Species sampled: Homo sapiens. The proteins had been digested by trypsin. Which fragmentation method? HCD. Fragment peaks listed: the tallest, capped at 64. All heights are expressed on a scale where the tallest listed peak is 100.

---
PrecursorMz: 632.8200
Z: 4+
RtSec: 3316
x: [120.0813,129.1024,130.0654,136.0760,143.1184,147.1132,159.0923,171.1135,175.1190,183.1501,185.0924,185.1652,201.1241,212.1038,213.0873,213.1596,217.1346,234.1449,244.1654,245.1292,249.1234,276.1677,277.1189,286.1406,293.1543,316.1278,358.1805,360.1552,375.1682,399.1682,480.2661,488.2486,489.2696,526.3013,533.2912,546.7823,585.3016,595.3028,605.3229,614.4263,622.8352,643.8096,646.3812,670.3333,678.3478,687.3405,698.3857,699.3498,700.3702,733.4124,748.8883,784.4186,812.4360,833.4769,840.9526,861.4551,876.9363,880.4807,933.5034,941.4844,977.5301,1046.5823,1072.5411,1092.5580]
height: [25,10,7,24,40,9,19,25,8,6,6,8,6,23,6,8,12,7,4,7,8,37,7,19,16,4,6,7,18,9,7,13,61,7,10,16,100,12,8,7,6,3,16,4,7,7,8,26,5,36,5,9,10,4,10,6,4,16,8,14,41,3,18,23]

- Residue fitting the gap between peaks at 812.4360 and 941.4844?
  A gap of 129.0484 fits glutamate (E), residue mass 129.0426.

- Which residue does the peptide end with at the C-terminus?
  R = arginine.

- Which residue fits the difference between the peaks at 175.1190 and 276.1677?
  gap=101.0487; residue=threonine (T); residue mass=101.0477

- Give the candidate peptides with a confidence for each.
  M(ox)PIINNLEWETVPNYLPPDTR
Probability: 99%

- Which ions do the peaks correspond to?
  y1 at 175.12; y2 at 276.17; y4 at 488.25; y5++ at 293.15; y6 at 698.39; y7 at 861.46; y9 at 1072.54; b3 at 358.18; b5 at 585.30; b6 at 699.35; b7 at 812.44; b8 at 941.48; int. PNY at 375.17; imm Y at 136.08; imm W at 159.09

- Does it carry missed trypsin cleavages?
  None present.

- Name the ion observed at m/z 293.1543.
  The signal at m/z 293.1543 is annotated y5++: the last 5 residues (PPDTR), charge 2+.

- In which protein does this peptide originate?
  rRNA methyltransferase 3, mitochondrial (MRM3, Q9HC36), residues 263 to 283.

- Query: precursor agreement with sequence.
  Compared with the calculated m/z (632.8177), the error amounts to +3.6 ppm.